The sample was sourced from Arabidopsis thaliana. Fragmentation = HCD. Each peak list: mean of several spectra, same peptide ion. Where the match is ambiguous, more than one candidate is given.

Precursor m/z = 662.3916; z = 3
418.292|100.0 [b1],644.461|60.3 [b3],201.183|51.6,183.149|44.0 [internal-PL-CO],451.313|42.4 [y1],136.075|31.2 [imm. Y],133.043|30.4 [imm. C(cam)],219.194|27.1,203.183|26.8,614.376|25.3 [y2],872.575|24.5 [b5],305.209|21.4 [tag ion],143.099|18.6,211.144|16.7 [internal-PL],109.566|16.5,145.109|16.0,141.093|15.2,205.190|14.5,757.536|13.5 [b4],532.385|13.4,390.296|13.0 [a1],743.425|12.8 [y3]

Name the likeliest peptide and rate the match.
* [iTRAQ8plex]-IILLDC[Carbamidomethyl]PLEYK[iTRAQ8plex] - 99%

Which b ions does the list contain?
b1, b3, b4 and b5.